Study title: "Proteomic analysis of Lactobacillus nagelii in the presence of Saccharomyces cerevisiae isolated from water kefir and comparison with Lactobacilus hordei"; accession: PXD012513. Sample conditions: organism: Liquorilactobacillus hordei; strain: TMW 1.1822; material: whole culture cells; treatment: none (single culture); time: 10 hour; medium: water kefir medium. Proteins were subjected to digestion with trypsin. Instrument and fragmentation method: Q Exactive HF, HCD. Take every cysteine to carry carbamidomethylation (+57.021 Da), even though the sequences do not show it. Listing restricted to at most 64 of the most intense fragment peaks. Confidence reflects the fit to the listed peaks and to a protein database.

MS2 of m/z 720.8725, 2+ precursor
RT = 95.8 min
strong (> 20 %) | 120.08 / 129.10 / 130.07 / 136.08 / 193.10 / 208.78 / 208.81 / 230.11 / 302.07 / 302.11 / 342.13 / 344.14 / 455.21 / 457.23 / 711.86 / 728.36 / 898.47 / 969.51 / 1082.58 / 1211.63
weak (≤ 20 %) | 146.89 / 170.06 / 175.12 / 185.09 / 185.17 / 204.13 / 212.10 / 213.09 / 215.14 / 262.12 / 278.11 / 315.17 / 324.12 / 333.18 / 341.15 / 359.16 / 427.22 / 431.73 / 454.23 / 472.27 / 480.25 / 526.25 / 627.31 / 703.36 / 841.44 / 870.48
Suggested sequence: QTEIAGITFFEGK
Assignment confidence: 0.99
Modifications: none
Molecular formula: C66H101N15O21
Theoretical neutral mass: 1439.7296 Da
Intensity explained: 59%
Source protein: adenosylhomocysteine nucleosidase (BSQ49_07420, A0A3Q8CDL0)
Protein positions: 25-37
Organism: Liquorilactobacillus hordei
Residues the ladder does not order: Q1-T2, G12-K13
Identified fragments: 204.13 (y2); 333.18 (y3); 480.25 (y4); 627.31 (y5); 728.36 (y6); 841.44 (y7); 898.47 (y8); 969.51 (y9); 1082.58 (y10); 1211.63 (y11); 230.11 (b2); 359.16 (b3); 129.10 (y1-H2O); 315.17 (y3-H2O); 212.10 (b2-H2O); 213.09 (b2-NH3); 341.15 (b3-H2O); 342.13 (b3-NH3); 454.23 (b4-H2O); 455.21 (b4-NH3); 526.25 (b5-NH3); 711.86 (precursor-H2O^2); 215.14 (int. IT); 120.08 (imm(F))